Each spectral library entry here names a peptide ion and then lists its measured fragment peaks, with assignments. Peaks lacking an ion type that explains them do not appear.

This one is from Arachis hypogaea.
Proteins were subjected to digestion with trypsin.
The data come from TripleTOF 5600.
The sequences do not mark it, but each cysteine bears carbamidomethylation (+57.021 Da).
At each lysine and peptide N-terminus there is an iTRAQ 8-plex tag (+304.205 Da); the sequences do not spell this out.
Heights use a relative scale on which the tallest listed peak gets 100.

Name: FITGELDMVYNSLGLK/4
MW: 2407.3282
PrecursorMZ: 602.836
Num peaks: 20
288.119 14 TGE internal
305.213 43 whole tag
346.147 17 DMV internal
360.163 14 LDM internal
415.182 13 GELD internal
424.292 18 a1
451.328 66 y1
452.286 100 b1
459.227 12 LDMV internal
537.371 19 a2
564.405 22 y2
565.357 52 b2
621.420 64 y3
648.398 15 b3-18
723.438 27 b4
852.492 43 b5
935.591 11 y6
1080.607 42 b7
1081.636 15 y7-17
1211.620 13 b8
Probability: 99%

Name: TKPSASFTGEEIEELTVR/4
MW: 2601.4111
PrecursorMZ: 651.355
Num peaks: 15
158.092 19 y1-17
175.118 54 y1
274.193 15 y2
375.236 33 y3
419.782 23 b2^2+
488.326 28 y4
617.361 40 y5
728.407 14 y6-18
746.410 100 y6
859.489 26 y7
1022.645 15 b4
1162.695 19 b6-18
1180.696 15 b6
1410.824 17 b8-18
1743.951 25 b11
Probability: 99%

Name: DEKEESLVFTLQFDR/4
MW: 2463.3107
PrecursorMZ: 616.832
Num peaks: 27
158.090 20 y1-17
175.116 93 y1
215.137 12 TL internal
231.111 32 FT-18 internal
249.120 16 FT internal
259.091 32 EE internal
273.119 23 y2-17
420.189 22 y3-17
420.239 92 b1
437.213 38 y3
491.298 37 b3^2+
548.255 14 y4-17
549.281 47 b2
565.269 85 y4
620.329 27 b5^2+
678.370 57 y5
711.377 19 b7-18^2+
779.398 57 y6
908.478 22 y7-18
926.484 100 y7
1110.623 50 b4
1308.677 77 b6-18
1326.709 71 b6
1422.776 17 b7-17
1439.780 44 b7
1538.858 34 b8
1768.967 18 b10-18
Probability: 99%